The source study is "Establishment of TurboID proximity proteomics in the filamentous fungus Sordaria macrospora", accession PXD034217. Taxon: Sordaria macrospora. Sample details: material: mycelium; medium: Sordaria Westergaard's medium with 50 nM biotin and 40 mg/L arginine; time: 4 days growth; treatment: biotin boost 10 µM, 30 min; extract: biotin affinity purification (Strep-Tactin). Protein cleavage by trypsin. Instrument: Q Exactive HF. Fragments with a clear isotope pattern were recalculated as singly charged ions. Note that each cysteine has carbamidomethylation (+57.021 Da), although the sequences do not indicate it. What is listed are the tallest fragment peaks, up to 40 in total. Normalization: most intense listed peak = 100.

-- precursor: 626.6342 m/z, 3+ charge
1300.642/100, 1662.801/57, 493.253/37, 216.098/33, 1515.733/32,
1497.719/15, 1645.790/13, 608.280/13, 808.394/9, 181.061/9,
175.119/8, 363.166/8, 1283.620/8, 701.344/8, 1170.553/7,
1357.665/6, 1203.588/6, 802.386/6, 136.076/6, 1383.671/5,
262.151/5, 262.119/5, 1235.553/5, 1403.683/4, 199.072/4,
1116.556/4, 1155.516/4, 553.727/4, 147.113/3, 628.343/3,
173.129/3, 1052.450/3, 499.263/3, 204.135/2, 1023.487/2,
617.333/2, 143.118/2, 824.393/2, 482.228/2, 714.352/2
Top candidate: SQFNTPSSARPPN[Deamidated]GGFGR
Confidence: secure, 99%
Share of listed intensity explained: 78%
Backbone bonds with an ion: 10 of 17
From protein: Gem-associated protein 5 TPR domain-containing protein (SMACR_02471, A0A8S8ZVF9)
Residues whose order the peaks leave open: S1-Q2, S8-R10, G14-G17
Peak annotations: y1 = 175.119; b2-NH3 = 199.072; b2 = 216.098; int FN = 262.119; b3 = 363.166; y5 = 493.253; int PSSAR = 499.263; y6 = 608.280; y14++ = 701.344; y8 = 802.386; y11 = 1116.556; y12 = 1203.588; y13-NH3 = 1283.620; y13 = 1300.642; y14-H2O = 1383.671; y15-H2O = 1497.719; y15 = 1515.733; y16 = 1662.801